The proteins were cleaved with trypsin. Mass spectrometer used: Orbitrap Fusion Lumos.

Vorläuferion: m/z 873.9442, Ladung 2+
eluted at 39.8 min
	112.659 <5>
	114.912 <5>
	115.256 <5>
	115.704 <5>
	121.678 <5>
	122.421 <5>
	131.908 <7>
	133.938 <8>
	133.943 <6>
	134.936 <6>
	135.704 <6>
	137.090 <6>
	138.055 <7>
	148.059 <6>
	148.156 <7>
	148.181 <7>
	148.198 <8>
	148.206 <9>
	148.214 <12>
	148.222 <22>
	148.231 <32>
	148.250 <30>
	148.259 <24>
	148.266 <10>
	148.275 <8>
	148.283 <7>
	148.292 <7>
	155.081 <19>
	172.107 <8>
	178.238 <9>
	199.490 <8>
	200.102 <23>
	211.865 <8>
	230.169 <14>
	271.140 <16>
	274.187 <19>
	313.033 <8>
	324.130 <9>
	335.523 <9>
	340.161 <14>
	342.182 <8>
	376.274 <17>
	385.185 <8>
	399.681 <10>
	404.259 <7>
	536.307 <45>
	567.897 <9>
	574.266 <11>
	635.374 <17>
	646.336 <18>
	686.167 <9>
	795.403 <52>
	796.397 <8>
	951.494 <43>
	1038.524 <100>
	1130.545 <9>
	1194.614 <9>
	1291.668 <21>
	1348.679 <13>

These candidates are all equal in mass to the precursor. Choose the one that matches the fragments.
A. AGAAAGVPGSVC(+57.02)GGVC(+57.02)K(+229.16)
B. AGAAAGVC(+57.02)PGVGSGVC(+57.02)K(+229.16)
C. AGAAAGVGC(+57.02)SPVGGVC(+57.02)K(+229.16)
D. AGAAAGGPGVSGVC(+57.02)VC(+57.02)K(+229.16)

Best fit: D
Matched b and y fragment ions: 7 for A, 7 for B, 7 for C and 13 for D.

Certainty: very high, 99%
Annotated peaks:
155.08 int(GP)
172.11 a3+
200.10 b3+
230.17 tag ion
271.14 b4+
376.27 y1+
536.31 y2+
635.37 y3+
646.34 y10++
795.40 y4+
796.40 b11+
951.49 y6+
1038.52 y7+
1194.61 y9+
1291.67 y10+
1348.68 y11+